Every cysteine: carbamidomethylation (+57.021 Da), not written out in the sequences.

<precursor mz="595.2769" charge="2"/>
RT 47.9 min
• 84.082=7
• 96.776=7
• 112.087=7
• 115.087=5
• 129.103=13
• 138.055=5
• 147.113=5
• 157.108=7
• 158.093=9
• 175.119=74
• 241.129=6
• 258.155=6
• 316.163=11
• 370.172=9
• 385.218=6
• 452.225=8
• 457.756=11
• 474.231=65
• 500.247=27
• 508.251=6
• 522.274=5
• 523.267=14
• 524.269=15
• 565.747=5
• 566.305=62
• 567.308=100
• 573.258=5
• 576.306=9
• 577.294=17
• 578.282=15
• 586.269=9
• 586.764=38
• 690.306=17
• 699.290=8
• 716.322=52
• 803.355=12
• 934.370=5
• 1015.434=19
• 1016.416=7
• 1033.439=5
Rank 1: RVEDTDSPDR [99%]
Modifications: none
Precursor error: +1.8 ppm
Explained intensity: 53%
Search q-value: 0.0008
Neutral mass: 1188.539 Da
Cleavage: one end was not made by the enzyme
Order not shown by the fragments: T5-D6, P8-D9
Peak annotations:
m/z 112.087: R-NH3 immonium
m/z 157.108: y1-H2O
m/z 158.093: y1-NH3
m/z 175.119: y1
m/z 370.172: y3-NH3
m/z 385.218: b3
m/z 474.231: y4
m/z 500.247: b4
m/z 586.269: p-H2O++
m/z 586.764: p-NH3++
m/z 690.306: y6
m/z 699.290: b6-NH3
m/z 716.322: b6
m/z 803.355: b7
m/z 934.370: y8
m/z 1015.434: b9
m/z 1016.416: y9-NH3
m/z 1033.439: y9

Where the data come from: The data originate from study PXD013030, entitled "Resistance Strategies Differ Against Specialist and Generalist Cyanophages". Experimental condition: organism: Synechococcus; treatment: cyanophage infection. The sample was digested using trypsin. Fragmentation was carried out by HCD, with Q Exactive as the instrument.